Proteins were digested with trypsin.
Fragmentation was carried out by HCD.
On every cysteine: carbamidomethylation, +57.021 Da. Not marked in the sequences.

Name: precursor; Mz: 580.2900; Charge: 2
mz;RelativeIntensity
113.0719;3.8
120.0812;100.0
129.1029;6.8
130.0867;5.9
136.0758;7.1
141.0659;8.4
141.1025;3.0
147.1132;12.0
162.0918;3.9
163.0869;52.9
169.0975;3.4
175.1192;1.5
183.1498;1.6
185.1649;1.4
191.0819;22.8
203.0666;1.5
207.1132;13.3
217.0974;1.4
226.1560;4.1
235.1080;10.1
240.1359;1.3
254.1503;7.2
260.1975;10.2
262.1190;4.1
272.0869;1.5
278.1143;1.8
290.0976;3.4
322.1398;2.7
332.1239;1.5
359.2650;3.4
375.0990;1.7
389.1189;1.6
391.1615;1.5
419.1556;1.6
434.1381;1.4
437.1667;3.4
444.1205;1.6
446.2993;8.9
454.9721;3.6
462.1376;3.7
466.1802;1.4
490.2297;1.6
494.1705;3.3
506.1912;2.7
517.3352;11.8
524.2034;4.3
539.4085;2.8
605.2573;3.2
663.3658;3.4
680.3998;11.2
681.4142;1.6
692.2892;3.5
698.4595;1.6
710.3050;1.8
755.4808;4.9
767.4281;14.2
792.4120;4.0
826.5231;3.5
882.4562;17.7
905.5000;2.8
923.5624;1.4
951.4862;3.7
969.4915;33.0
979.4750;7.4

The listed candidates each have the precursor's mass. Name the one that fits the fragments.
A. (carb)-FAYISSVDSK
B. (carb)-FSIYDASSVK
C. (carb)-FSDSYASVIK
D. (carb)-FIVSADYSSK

Option C, (carb)-FSDSYASVIK.

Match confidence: 0.90
Matched peaks: 147.1132 y(1); 260.1975 y(2); 359.2650 y(3); 446.2993 y(4); 517.3352 y(5); 680.3998 y(6); 767.4281 y(7); 882.4562 y(8); 969.4915 y(9); 191.0819 b(1); 278.1143 b(2); 129.1029 y(1)-H2O; 130.0867 y(1)-NH3; 951.4862 y(9)-H2O; 163.0869 a(1); 203.0666 int(SD); 207.1132 int(YA-CO); 235.1080 int(YA); 272.0869 int(SDS-H2O); 290.0976 int(SDS); 322.1398 int(SYA); 437.1667 int(DSYA); 120.0812 Imm-F; 136.0758 Imm-Y